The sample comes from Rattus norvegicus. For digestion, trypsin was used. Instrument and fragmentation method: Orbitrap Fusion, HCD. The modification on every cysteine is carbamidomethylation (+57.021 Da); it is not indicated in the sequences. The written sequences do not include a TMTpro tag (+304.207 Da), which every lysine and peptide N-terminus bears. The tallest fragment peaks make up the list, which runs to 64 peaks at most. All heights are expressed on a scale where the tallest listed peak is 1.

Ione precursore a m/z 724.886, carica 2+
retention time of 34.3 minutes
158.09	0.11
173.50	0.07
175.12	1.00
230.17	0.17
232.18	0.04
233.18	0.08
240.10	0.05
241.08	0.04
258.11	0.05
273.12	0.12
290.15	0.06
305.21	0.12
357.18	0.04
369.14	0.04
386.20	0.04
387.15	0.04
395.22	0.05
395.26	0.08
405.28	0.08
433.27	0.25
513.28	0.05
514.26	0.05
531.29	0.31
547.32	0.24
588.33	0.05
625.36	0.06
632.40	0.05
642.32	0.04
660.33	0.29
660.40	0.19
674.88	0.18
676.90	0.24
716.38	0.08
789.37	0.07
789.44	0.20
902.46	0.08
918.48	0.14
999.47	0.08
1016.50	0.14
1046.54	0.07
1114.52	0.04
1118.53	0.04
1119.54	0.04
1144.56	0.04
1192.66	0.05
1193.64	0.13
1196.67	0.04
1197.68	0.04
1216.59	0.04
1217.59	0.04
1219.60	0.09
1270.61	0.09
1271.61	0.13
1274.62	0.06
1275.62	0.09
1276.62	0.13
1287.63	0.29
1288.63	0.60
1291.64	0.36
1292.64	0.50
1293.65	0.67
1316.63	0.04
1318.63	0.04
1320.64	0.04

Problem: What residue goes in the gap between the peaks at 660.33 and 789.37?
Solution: The difference is 129.04, which corresponds to glutamate (E), residue mass 129.04.

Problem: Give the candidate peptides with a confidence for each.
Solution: QNLEEQLDR - 99%

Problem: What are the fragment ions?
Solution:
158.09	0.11 y1-NH3
173.50	0.07 n/a
175.12	1.00 y1
230.17	0.17 n/a
232.18	0.04 n/a
233.18	0.08 n/a
240.10	0.05 internal-EQ-H2O
241.08	0.04 n/a
258.11	0.05 internal-EQ
273.12	0.12 y2-NH3
290.15	0.06 y2
305.21	0.12 intact tag
357.18	0.04 internal-NLE
369.14	0.04 internal-EEQ-H2O
386.20	0.04 y3-NH3
387.15	0.04 internal-EEQ
395.22	0.05 n/a
395.26	0.08 n/a
405.28	0.08 a1
433.27	0.25 b1
513.28	0.05 y4-H2O
514.26	0.05 y4-NH3
531.29	0.31 y4
547.32	0.24 b2
588.33	0.05 n/a
625.36	0.06 n/a
632.40	0.05 a3
642.32	0.04 y5-H2O
660.33	0.29 y5
660.40	0.19 b3
674.88	0.18 n/a
676.90	0.24 n/a
716.38	0.08 parent-NH3 2+
789.37	0.07 y6
789.44	0.20 b4
902.46	0.08 y7
918.48	0.14 b5
999.47	0.08 y8-NH3
1016.50	0.14 y8
1046.54	0.07 b6
1114.52	0.04 n/a
1118.53	0.04 n/a
1119.54	0.04 n/a
1144.56	0.04 n/a
1192.66	0.05 n/a
1193.64	0.13 n/a
1196.67	0.04 n/a
1197.68	0.04 n/a
1216.59	0.04 n/a
1217.59	0.04 n/a
1219.60	0.09 n/a
1270.61	0.09 n/a
1271.61	0.13 n/a
1274.62	0.06 n/a
1275.62	0.09 n/a
1276.62	0.13 n/a
1287.63	0.29 n/a
1288.63	0.60 n/a
1291.64	0.36 n/a
1292.64	0.50 n/a
1293.65	0.67 n/a
1316.63	0.04 n/a
1318.63	0.04 n/a
1320.64	0.04 n/a

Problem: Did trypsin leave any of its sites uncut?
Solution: Missed sites: 0.

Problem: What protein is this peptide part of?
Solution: Protein LZIC (Lzic, Q5PQN7), residues 14 to 22.

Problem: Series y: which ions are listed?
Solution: y1, y2, y4, y5, y6, y7 and y8.

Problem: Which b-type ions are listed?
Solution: b1, b2, b3, b4, b5 and b6.